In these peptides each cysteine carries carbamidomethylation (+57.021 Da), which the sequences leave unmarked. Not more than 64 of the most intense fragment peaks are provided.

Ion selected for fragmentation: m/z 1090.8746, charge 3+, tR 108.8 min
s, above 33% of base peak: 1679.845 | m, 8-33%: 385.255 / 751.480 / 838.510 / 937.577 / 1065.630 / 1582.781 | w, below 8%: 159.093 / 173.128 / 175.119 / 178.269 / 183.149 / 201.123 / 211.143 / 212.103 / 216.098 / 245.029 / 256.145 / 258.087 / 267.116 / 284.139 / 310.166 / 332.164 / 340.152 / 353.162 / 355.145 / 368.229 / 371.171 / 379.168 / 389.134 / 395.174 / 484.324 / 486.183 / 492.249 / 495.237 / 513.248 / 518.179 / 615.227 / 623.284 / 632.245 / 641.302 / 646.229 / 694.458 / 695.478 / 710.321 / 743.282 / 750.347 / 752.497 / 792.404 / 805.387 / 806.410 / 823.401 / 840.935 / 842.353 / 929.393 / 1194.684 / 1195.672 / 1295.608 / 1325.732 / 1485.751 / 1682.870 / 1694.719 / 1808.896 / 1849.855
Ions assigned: W immonium 159.093 | a2 173.128 | y1 175.119 | internal PL-28 183.149 | b2 201.123 | internal PL 211.143 | internal SQ 216.098 | internal PW-28 256.145 | internal PW 284.139 | b3 332.164 | internal PWS-18 353.162 | internal PPC 355.145 | y3-17 368.229 | internal PWS 371.171 | y3 385.255 | y4 484.324 | internal PPCM 486.183 | internal PWSAA 513.248 | internal PPCME 615.227 | internal PCMEQ 646.229 | y6 694.458 | b6 710.321 | internal PPCMEQ 743.282 | y7 751.480 | b7-18 805.387 | b7 823.401 | y8 838.510 | y9 937.577 | y10 1065.630 | y11 1194.684 | y12 1325.732 | y13 1485.751 | y14 1582.781 | y15 1679.845
ID: TVMYSQLQPWSAAGAPPCMEQVSGPLVPLR
Chance of being right: 0.98
Modifications: only the fixed ones
Formula: C145H228N38O42S3
Monoisotopic mass: 3269.6035 Da
Precursor mass error: -0.5 ppm
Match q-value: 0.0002
Protein match: Tektin (g.23911, A0A1B6GN08)
Position in protein: 5-34
Neutral mass: 3269.602 Da

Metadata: The study traces how sperm conjugation evolved across arthropods and uses comparative proteomics of spermatostyles (sperm conjugate structures) from true bugs to test for molecular convergence with beetles. Spermatostyles pooled from several males were prepared in two replicate samples per species, each split into four gel slices. The sample: organism: Cuerna striata; material: spermatostyles (pooled from several males); extract: SDS-PAGE gel slice, in-gel tryptic digest; fraction: gel slice 3. Digest: trypsin. Run on Orbitrap Fusion Lumos.